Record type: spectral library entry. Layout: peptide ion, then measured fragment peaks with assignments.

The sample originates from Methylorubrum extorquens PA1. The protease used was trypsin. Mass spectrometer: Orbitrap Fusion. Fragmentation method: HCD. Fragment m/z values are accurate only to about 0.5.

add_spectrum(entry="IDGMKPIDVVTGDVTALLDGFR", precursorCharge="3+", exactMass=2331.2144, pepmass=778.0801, mz=[120.17,136.09,174.99,185.26,197.21,199.33,227.23,228.16,240.10,273.92,286.02,339.04,341.30,350.54,364.97,379.23,380.22,383.48,386.87,398.99,412.15,433.46,443.69,444.52,484.69,494.28,495.26,519.19,527.38,536.32,548.41,552.46,553.24,568.43,572.42,579.30,586.49,588.05,592.33,593.19,608.32,613.53,615.11,649.74,651.22,655.46,656.69,657.42,663.00,664.49,671.66,686.72,692.32,706.20,720.48,721.52,726.81,731.13,743.33,744.07,750.44,754.20,758.37,759.89,762.85,769.08,771.78,772.86,773.49,784.34,791.63,796.33,832.89,841.70,849.98,860.10,870.73,892.58,893.46,912.96,935.95,950.59,969.66,971.37,983.97,991.91,992.90,997.50,1042.76,1053.21,1061.90,1069.81,1079.23,1083.74,1103.54,1106.60,1115.89,1154.46,1160.76,1281.77], intensity=[675,236,209,143,180,494,256,155,146,312,226,169,407,179,191,385,243,180,269,174,337,254,164,467,267,379,215,191,376,286,195,397,207,160,167,214,235,224,174,433,217,178,413,148,308,168,158,503,497,208,999,548,462,256,313,255,267,310,313,396,303,276,270,521,183,388,380,249,239,165,340,315,206,217,152,192,289,825,280,186,168,226,565,301,294,331,308,152,226,164,311,145,185,222,182,291,155,180,144,145], assignment=["immonium F","","","","","","","","","","","","","","","y3","","","","","","","","","","y4","","","b5-H2O","","","","","","","","","","","","","","","","","","","","","","b13(2+)","","","","y6","","","","","","","","","","","","b15(2+)","","y7-H2O","","y7","","","","","","b8","y8","y8 iso1","","","","b9","","","","","","","","","","","","","y10","","","",""])
Confidence: almost certain, 99%

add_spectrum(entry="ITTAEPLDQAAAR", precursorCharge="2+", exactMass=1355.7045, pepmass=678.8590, mz=[129.15,130.16,142.25,145.14,147.11,173.14,185.18,185.97,187.08,201.07,215.16,226.15,244.93,258.06,266.14,274.19,284.06,286.04,289.14,298.19,300.13,301.18,302.04,312.46,321.90,346.31,369.16,371.19,372.27,387.28,403.23,421.20,433.34,441.92,444.41,451.96,454.49,456.21,461.24,462.21,470.23,480.25,481.42,482.85,486.31,488.01,502.96,504.41,516.39,522.36,527.82,537.38,547.73,548.99,561.26,562.78,606.41,613.35,616.42,617.25,621.44,625.67,631.44,632.57,637.77,640.04,648.08,656.37,659.11,660.39,663.80,669.16,670.60,674.50,675.53,684.94,694.04,733.81,769.43,777.63,786.56,788.52,809.34,822.77,826.86,841.46,842.46,844.92,871.22,878.66,899.52,908.92,935.26,965.42,970.51,971.49,1073.49,1104.59,1142.62,1215.69], intensity=[175,75,78,170,129,302,134,82,118,173,290,122,100,120,79,100,162,74,105,77,71,100,120,144,84,106,92,100,69,75,146,233,70,69,102,80,85,83,114,70,65,68,72,89,112,87,68,167,94,74,68,75,115,105,99,101,197,79,69,109,68,170,125,72,140,205,74,80,100,103,80,83,76,142,82,81,117,83,187,73,65,71,111,193,68,999,255,244,69,136,92,68,70,128,89,66,78,77,78,68], assignment=["","","","","","","","","a2","","b2","","","","","","","","","b3-H2O","y3-NH3","","","","","","b4-H2O","y4-NH3","","b4","","y8(2+)","","","","","","","","","","","","","","","","","y5 or b5","","","","","","","","","","","","","","y6","","","","","","","","","","","","","","","","","","","","","","","y8","y8 iso1","","","","","","","","y9","y9 iso1","","","y11",""])
Confidence: almost certain, 99%

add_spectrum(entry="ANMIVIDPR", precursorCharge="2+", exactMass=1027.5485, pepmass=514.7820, mz=[114.97,120.09,129.24,136.14,141.07,143.16,157.20,158.12,159.13,169.12,171.06,173.08,175.14,177.13,185.23,186.04,187.05,199.18,201.13,213.13,217.18,218.12,224.09,227.28,244.09,245.04,246.12,254.13,255.08,256.08,260.17,272.07,273.13,282.01,285.15,286.12,300.06,313.15,317.12,318.28,340.25,344.18,345.26,351.21,356.22,367.15,381.16,385.24,390.86,393.53,395.22,398.68,402.30,413.25,416.21,422.13,430.28,440.64,441.32,442.57,449.32,455.15,457.87,460.78,477.42,480.46,490.20,492.83,494.34,500.34,506.41,511.28,551.14,553.08,555.19,556.58,558.35,560.35,561.17,565.30,569.64,570.62,592.39,599.45,600.34,610.10,616.50,628.99,631.41,660.91,689.36,712.56,713.47,714.52,730.52,741.41,783.40,784.61,843.41,844.43], intensity=[20,71,31,78,38,29,28,46,17,105,30,15,40,14,18,279,28,36,32,17,88,15,26,35,17,39,19,17,34,14,13,999,45,18,18,22,48,22,190,16,20,22,75,15,20,28,17,57,19,15,15,28,57,25,32,29,57,14,20,28,18,15,28,14,14,21,18,19,17,43,21,22,14,16,14,14,14,15,17,15,22,32,38,226,67,15,15,17,22,18,48,98,28,14,14,29,22,22,41,17], assignment=["","","","","","","y1-H2O","","","b2-NH3","","","y1","","","b2","","","","","","","","","","","","","","","","y2","","","","","","","b3","","","","","","","","","","","","","","","","","","b4","","","","","","","","","","","","","y4","","b5-H2O","","","","","","","","","","","","y5","y5 iso1","","","","","","","y6","y6 iso1","","","","","","y7","y7 iso1"])
Confidence: almost certain, 99%

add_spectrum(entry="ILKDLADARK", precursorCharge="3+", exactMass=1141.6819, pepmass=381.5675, mz=[110.29,129.14,130.12,139.22,147.07,157.09,175.06,187.64,197.22,199.21,200.32,201.06,211.19,223.26,225.17,226.22,227.21,228.10,229.14,229.97,242.13,244.08,245.27,246.10,247.16,251.16,252.01,254.08,278.26,290.12,291.45,295.37,300.28,303.22,306.61,310.89,329.18,337.09,337.80,339.27,340.18,343.12,350.82,352.01,357.15,358.26,361.16,374.15,375.25,385.48,386.31,387.19,391.33,394.62,395.25,400.30,415.13,432.13,442.03,443.02,449.40,450.23,451.15,453.24,454.16,458.67,459.34,463.26,470.36,471.46,472.46,485.01,489.21,490.22,496.36,506.41,513.34,515.79,525.25,526.22,529.55,543.24,544.14,545.31,546.48,555.34,560.30,561.26,583.43,642.45,656.51,657.76,660.47,661.48,673.50,674.41,770.51,771.56,788.46,789.51], intensity=[31,999,112,38,57,33,44,148,75,332,58,129,34,28,40,61,108,49,45,26,185,77,35,265,43,62,27,28,44,49,90,42,30,31,31,36,29,31,70,53,30,30,34,59,214,57,123,571,109,115,38,30,37,75,58,56,31,54,80,58,54,105,34,34,30,194,307,26,78,36,29,29,351,80,48,28,39,175,26,33,73,65,30,126,29,28,221,54,36,30,28,33,162,62,244,115,41,65,547,222], assignment=["","y1-H2O","","","y1","","","y3(2+) or y5(3+)","","a2","","","","","","","b2","","","","","","","","","","","","","","","","","y2","","","","","","","","","","","y3-NH3","y3-NH3 iso1","","y3","y3 iso1","b7(2+)","","","","","","","","","","","","","","","","y8(2+)","","","b4","","","","y4","y4 iso1","","","","y9(2+)","","","","","","","","","y5","y5 iso1","b5","","","","","","y6","y6 iso1","","","y7","y7 iso1"])
Confidence: almost certain, 99%